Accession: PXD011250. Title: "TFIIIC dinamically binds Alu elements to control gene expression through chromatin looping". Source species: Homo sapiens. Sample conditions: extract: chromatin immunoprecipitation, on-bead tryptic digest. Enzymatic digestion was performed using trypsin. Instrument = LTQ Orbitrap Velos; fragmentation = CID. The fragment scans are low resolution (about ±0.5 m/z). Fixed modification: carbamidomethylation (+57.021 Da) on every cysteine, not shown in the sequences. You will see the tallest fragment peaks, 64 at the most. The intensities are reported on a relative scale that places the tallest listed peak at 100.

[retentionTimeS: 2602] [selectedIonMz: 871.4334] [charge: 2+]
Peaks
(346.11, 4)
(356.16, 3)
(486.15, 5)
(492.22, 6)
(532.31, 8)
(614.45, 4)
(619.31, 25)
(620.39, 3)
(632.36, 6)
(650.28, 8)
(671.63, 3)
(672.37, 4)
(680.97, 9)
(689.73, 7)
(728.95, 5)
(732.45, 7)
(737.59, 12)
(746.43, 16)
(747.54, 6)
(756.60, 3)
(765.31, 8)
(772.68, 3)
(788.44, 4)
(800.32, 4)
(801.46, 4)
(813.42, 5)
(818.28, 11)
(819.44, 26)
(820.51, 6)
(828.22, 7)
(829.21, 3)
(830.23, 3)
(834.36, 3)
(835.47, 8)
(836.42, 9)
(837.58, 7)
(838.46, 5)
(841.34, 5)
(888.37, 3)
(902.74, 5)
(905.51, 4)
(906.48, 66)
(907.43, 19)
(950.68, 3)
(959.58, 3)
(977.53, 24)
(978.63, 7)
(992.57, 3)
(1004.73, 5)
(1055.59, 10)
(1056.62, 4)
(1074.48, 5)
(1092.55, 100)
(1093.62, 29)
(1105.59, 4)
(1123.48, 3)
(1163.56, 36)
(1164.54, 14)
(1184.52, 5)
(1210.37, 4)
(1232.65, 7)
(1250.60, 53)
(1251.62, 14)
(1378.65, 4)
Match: YSLQSAN(+0.98)ASSLSSGQLK
Confidence in the match: 99%
Mass error: -0.4 ppm
Cleavages seen: 11 of 16
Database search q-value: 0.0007
Protein: Activity-dependent neuroprotector homeobox protein (ADNP, Q9H2P0)
Taxon: Homo sapiens
Measured neutral mass: 1740.852 Da
Order taken from the database: Y1-S2, S13-K17
Annotation: b3-H2O at 346.11, b4 at 492.22, y5 at 532.31, y6 at 619.31, y6 isotope at 620.39, b6-H2O at 632.36, b6 at 650.28, y14-H2O++ at 680.97, y7 at 732.45, y15-H2O++ at 737.59, y15++ at 746.43, b7 at 765.31, b8-H2O at 818.28, y8 at 819.44, y8 isotope at 820.51, b8 at 836.42, y9-H2O at 888.37, b9-H2O at 905.51, y9 at 906.48, y9 isotope at 907.43, y10-H2O at 959.58, y10 at 977.53, y10 isotope at 978.63, y11-H2O at 1074.48, y11 at 1092.55, y11 isotope at 1093.62, b11-H2O at 1105.59, b11 at 1123.48, y12 at 1163.56, y12 isotope at 1164.54, y13-H2O at 1232.65, y13 at 1250.60, y13 isotope at 1251.62, y14 at 1378.65